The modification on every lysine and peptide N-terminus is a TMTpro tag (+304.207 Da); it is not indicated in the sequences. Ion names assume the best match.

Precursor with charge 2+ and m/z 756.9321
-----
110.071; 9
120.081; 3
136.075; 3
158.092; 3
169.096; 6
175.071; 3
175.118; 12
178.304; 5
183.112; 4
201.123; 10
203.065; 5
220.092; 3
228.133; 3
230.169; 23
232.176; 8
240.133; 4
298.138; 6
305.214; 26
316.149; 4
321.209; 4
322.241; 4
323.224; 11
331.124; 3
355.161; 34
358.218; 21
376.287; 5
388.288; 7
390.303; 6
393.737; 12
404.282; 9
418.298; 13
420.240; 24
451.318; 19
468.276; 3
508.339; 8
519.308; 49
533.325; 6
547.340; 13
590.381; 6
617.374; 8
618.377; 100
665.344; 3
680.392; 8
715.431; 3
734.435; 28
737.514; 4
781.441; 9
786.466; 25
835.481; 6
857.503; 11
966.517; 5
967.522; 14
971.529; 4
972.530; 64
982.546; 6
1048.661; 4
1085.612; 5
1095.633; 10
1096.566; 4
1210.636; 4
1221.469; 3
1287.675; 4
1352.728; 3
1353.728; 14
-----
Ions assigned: no assignments
Likeliest peptide: unidentified
Measured neutral mass: 1511.850 Da

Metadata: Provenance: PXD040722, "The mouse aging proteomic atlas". The sample was obtained from Mus musculus. Recorded for this sample: strain: C57BL/6J; genotype: wild type; mixed in run: ages 6, 15, 24 and 30 months. The protease here was trypsin. Spectra from Orbitrap Fusion Lumos.